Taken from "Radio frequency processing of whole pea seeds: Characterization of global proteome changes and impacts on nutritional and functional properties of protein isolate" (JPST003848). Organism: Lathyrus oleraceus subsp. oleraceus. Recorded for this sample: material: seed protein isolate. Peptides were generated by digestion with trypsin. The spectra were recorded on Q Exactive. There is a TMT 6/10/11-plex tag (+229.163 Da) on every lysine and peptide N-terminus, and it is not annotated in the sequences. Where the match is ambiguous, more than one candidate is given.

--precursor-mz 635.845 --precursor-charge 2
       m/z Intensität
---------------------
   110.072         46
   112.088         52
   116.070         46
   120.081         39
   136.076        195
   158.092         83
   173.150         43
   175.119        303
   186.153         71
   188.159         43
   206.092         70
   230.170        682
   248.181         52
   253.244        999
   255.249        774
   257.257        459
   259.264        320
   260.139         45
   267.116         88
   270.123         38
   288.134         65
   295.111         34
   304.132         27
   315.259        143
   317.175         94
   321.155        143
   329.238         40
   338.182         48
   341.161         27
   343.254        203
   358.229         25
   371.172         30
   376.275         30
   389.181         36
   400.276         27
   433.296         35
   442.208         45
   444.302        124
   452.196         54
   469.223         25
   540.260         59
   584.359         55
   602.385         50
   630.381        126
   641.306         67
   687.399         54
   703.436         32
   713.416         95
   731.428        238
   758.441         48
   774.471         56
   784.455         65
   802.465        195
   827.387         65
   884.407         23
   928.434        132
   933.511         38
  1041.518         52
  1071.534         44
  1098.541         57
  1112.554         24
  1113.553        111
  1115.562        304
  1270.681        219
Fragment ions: 175.119 (y1 +R), 338.182 (y2 +Y), 469.223 (y3 +M), 540.260 (y4 +A), 641.306 (y5 +T), 321.155 (y5 2+), 827.387 (y6 +W), 928.434 (y7 +T), 343.254 (b1 +L), 444.302 (b2 +T), 630.381 (b3 +W), 731.428 (b4 +T), 802.465 (b5 +A), 933.511 (b6 +M), 158.092 (y1-NH3), 452.196 (y3-NH3), 713.416 (b4-H2O), 784.455 (b5-H2O), 315.259 (a1), 602.385 (a3), 703.436 (a4), 774.471 (a5), 1270.681 (p), 304.132 (int. TAM), 371.172 (int. TWT-H2O), 389.181 (int. TWT), 112.088 (immonium R-NH3), 136.076 (immonium Y), 230.170 (tag ion)
Call: LTWTAMYR, probability 99%
Mods: only the fixed ones
Share of listed intensity explained: 45%
Backbone bonds with an ion: 7 of 7